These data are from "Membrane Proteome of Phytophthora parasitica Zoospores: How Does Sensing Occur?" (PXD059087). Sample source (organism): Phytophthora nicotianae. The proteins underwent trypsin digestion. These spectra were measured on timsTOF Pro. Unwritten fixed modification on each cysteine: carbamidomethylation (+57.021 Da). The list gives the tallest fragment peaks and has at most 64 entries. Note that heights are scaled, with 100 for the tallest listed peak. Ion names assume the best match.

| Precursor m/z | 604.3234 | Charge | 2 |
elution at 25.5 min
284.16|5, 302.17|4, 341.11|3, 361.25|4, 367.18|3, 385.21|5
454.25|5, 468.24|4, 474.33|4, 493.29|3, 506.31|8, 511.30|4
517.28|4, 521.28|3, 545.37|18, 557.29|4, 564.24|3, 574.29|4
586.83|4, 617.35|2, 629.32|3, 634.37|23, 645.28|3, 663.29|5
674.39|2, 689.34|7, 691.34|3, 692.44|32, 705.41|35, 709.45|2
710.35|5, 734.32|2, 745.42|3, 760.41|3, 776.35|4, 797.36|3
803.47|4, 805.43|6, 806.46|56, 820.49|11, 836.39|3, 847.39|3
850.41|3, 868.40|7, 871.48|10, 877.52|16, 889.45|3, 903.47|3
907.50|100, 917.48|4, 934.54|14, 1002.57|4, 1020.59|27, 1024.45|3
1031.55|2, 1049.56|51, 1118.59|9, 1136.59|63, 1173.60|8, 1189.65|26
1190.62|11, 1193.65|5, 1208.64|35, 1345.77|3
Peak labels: 361.25 is y3, 474.33 is y4, 545.37 is y5, 645.28 is b7-H2O, 663.29 is b7, 692.44 is y6, 734.32 is b8, 803.47 is y7-NH3, 820.49 is y7, 847.39 is b9, 877.52 is y8, 934.54 is y9, 1031.55 is y10-H2O, 1049.56 is y10, 1118.59 is y11-H2O, 1136.59 is y11
Interpretation: ASN[Deamidated]GGQFALITK
Probability: 0.99
Bond coverage: 9 of 11; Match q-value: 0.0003; Order taken from the database: I10-K12